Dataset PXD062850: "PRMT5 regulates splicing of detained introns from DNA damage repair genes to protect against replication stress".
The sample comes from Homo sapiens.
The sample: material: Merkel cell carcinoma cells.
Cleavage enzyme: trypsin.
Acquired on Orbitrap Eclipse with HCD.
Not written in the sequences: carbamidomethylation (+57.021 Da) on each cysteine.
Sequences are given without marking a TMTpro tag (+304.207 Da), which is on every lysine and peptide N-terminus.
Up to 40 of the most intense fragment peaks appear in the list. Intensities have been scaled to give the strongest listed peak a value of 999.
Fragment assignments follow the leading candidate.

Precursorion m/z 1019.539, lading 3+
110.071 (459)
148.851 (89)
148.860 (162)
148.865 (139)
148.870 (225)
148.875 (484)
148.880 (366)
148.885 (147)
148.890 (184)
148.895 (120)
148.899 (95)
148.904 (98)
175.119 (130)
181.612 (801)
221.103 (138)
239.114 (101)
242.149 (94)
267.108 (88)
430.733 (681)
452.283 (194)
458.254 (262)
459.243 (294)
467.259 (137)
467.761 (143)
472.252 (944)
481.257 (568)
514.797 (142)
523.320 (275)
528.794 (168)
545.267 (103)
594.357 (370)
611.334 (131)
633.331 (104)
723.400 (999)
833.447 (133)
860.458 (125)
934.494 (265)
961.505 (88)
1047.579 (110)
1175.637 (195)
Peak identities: 723.400 -> b4; 472.252 -> b6-H2O(2+); 430.733 -> b5(2+); 481.257 -> b6(2+); 110.071 -> Imm-H; 594.357 -> b3; 523.320 -> b2; 934.494 -> y9; 1175.637 -> y11; 452.283 -> b1; 528.794 -> b7-H2O(2+); 221.103 -> int. HT-H2O; 833.447 -> y8; 611.334 -> b8(2+); 175.119 -> y1; 860.458 -> b5; 1047.579 -> y10; 633.331 -> y6; 545.267 -> y5-NH3; 239.114 -> int. HT; 242.149 -> int. LQ; 961.505 -> b6; 267.108 -> int. EH
Peptide candidates:
* FAAEHTIFASNTSSLQITSIANATTR (99%)
Modifications: only the fixed ones | Formula: C127[13C]7H215N35[15N]2O44 | Calculated monoisotopic mass: 3055.5899 Da | Intensity explained: 62% | Backbone bonds with an ion: 13 of 25 | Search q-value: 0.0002 | Protein match: Hydroxyacyl-coenzyme A dehydrogenase, mitochondrial (HADH, Q16836) | Position in protein: 137-162